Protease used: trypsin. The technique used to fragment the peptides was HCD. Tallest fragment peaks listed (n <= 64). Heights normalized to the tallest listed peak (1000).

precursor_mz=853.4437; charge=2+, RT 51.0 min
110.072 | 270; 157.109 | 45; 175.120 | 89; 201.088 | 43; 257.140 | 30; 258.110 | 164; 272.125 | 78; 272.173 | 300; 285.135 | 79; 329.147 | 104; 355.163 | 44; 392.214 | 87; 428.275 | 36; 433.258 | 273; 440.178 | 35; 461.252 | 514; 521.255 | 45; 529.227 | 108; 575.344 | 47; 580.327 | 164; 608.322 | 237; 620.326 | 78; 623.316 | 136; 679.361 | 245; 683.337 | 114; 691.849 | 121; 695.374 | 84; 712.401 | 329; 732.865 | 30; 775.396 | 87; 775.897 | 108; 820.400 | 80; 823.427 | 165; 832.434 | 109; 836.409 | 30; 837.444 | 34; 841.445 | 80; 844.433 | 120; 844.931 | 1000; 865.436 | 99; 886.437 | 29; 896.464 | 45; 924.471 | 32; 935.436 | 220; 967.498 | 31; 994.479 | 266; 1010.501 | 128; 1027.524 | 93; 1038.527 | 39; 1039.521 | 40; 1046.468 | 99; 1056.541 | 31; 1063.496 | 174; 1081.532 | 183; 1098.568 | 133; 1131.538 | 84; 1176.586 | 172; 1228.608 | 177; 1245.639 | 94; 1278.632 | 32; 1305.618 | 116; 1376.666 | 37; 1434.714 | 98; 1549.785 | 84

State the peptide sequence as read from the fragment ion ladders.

With a charge of 2+, the precursor at m/z 853.4437 amounts to 1704.873 Da as a neutral molecule.

Series: y; read from: C-terminus; start: water plus a proton (19.018):
y1 175.120: +156.102 = R
y2 272.173: +97.053 = P
y3 428.275: +156.102 = R
y4 575.344: +147.069 = F
y5 712.401: +137.057 = H
y6 841.445: +129.044 = E
y7 1027.524: +186.079 = W
y8 1098.568: +71.044 = A
y9 1245.639: +147.071 = F
From the end of the y ladder to the whole peptide (MH+): 460.24 = a gap that this step does not resolve

Here is the b series, read from the N-terminus and starting from a proton (1.007):
b 461.252: +460.245 = a gap that this step does not resolve
b 608.322: +147.070 = F
b 679.361: +71.039 = A
b 865.436: +186.075 = W
b 994.479: +129.043 = E
b 1131.538: +137.059 = H
b 1434.714: +303.176 = a gap that could be F + R
Spacing between the final b ion and MH+ minus water: 253.16 = a gap that could be P + R

Result: <460.245>FAWEHFRPR, incomplete where a mass is shown.

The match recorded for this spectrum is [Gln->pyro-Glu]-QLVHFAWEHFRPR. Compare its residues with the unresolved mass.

460.245 = [Gln->pyro-Glu]-QLVH (calculated 460.243)
Its calculated mass is 1704.864 Da, and the precursor gives 1704.873.

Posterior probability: 99%
Fragment assignments: p-NH3(2+) = 844.931, b4 = 461.252, y5 = 712.401, y2 = 272.173, a4 = 433.258, H immonium = 110.072, b8 = 994.479, b6 = 679.361, b5 = 608.322, y8-NH3 = 1081.532, y9-NH3 = 1228.608, y6-H2O = 823.427, a5 = 580.327, y9(2+) = 623.316, y8 = 1098.568, y7-NH3 = 1010.501, y10(2+) = 691.849, p-H2O(2+) = 844.433, y10-NH3(2+) = 683.337, b7 = 865.436, b11 = 1434.714, y9 = 1245.639, y7 = 1027.524, y1 = 175.120, y5-NH3 = 695.374, b9 = 1131.538, y6 = 841.445, int HF = 285.135, y4 = 575.344, y1-H2O = 157.109, y3 = 428.275, a7 = 837.444, int HF-CO = 257.140, y11-NH3(2+) = 732.865